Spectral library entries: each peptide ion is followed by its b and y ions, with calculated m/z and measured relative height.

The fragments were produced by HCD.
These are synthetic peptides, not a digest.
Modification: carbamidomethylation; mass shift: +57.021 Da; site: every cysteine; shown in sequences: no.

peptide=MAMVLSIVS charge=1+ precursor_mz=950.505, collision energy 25
(203.08,85) = b2+
(205.12,70) = y2+
(318.20,36) = y3+
(334.13,450) = b3+
(433.19,939) = b4+
(546.28,993) = b5+
(617.39,36) = y6+
(633.31,1000) = b6+
(746.39,554) = b7+
(845.46,600) = b8+

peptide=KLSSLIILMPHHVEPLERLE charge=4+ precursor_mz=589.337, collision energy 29
(148.06,115) = y1+
(242.19,13) = b2+
(261.14,17) = y2+
(321.71,24) = b6++
(329.22,10) = b3+
(378.25,69) = b7++
(378.72,198) = y6++
(416.25,15) = b4+
(417.25,26) = y3+
(434.80,46) = b8++
(452.57,55) = y11+++
(496.25,37) = y12+++
(529.33,327) = b5+
(533.64,45) = b14+++
(546.29,58) = y4+
(561.30,148) = y9++
(565.99,22) = b15+++
(571.64,45) = y14+++
(609.34,9) = y15+++
(629.83,271) = y10++
(642.42,582) = b6+
(659.37,39) = y5+
(678.36,1000) = y11++
(685.90,27) = b12++
(743.88,410) = y12++
(755.50,340) = b7+
(756.43,171) = y6+
(799.96,56) = b14++
(800.42,629) = y13++
(856.96,294) = y14++
(868.59,158) = b8+
(885.47,73) = y7+
(913.50,25) = y15++
(984.54,59) = y8+
(999.63,13) = b9+
(1121.59,81) = y9+
(1258.65,6) = y10+

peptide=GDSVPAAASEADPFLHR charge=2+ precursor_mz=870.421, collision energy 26
(173.06,4) = b2+
(175.12,26) = y1+
(260.09,88) = b3+
(312.18,33) = y2+
(359.16,42) = b4+
(425.26,11) = y3+
(527.25,25) = b6+
(571.78,10) = y10++
(598.28,42) = b7+
(607.30,47) = y11++
(642.82,11) = y12++
(669.38,260) = y5+
(691.35,1000) = y13++
(740.88,30) = y14++
(784.40,85) = y15++
(784.41,85) = y6+
(855.45,46) = y7+
(984.49,44) = y8+
(1071.52,169) = y9+
(1142.56,136) = y10+
(1213.60,72) = y11+
(1284.63,46) = y12+
(1381.69,512) = y13+
(1565.72,21) = b16+

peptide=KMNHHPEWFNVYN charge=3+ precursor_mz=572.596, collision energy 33
(133.06,1000) = y1+
(260.14,13) = b2+
(296.12,263) = y2+
(373.18,9) = b6++
(374.19,13) = b3+
(437.70,68) = b7++
(509.24,13) = y4+
(511.24,82) = b4+
(530.74,161) = b8++
(603.27,10) = y9++
(604.28,274) = b9++
(648.30,231) = b5+
(661.30,900) = b10++
(710.83,306) = b11++
(745.36,23) = b6+
(792.36,23) = b12++
(874.40,35) = b7+
(1060.48,20) = b8+
(1207.55,17) = b9+
(1321.59,12) = b10+

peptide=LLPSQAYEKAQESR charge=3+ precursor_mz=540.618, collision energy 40
(175.12,1000) = y1+
(227.18,175) = b2+
(262.15,335) = y2+
(359.70,151) = y6++
(391.19,92) = y3+
(505.75,116) = y8++
(519.25,453) = y4+
(590.29,493) = y5+
(605.30,84) = y10++
(648.81,265) = y11++
(697.34,199) = y12++
(718.38,385) = y6+
(847.43,293) = y7+
(1010.49,343) = y8+
(1081.53,207) = y9+
(1296.62,72) = y11+